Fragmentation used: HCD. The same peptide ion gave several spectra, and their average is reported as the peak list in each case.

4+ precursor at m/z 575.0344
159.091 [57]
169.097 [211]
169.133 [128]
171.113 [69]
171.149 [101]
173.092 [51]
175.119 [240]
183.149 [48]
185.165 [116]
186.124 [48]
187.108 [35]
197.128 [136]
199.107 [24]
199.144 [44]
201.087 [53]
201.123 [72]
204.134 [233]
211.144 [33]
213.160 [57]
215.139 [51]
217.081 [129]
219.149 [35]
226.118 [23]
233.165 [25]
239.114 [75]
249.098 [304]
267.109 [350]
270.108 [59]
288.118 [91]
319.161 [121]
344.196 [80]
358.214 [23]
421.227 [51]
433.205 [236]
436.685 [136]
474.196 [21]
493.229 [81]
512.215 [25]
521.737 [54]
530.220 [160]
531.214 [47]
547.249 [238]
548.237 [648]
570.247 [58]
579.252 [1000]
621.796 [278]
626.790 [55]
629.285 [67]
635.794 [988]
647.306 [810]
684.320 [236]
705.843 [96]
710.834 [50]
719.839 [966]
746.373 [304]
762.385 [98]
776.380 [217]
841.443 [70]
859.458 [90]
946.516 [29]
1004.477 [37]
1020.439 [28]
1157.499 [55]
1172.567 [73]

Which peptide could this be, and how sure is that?
HEGPEGAGHLGDLPALVVN[Deamidated]NDGK (prob. 0.90); alternatively HEGPEGAGHLGDLPALVVNN[Deamidated]DGK (prob. 0.10)
Localization is not certain.

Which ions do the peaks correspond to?
b12^2+ (579.25); b13^2+ (635.79); b15^2+ (719.84); y6 (647.31); b2 (267.11); b2-H2O (249.10); y7 (746.37); y4 (433.21); b14^2+ (684.32); y2 (204.13); b16^2+ (776.38); internal PA (169.10); y5-H2O (530.22); b9^2+ (436.69); y3 (319.16); internal LV-CO (185.17); internal VV-CO (171.15); y8 (859.46); b10^2+ (493.23); a2 (239.11); y8-H2O (841.44); internal LG (171.11); y6-H2O (629.29); b12-H2O^2+ (570.25); internal LV (213.16); b13-H2O^2+ (626.79); b12 (1157.50); b11^2+ (521.74); y8-H2O^2+ (421.23); b15-H2O^2+ (710.83); internal LP-CO (183.15); y2-H2O (186.12); y5-H2O isotope (531.21); internal VV (199.14); y2-NH3 (187.11); internal LP (211.14)

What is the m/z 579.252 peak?
The peak at m/z 579.252 comes from b12^2+, that is, the first 12 residues (HEGPEGAGHLGD), charge 2+.

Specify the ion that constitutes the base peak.
m/z 579.252 represents b12^2+, namely the first 12 residues (HEGPEGAGHLGD), charge 2+.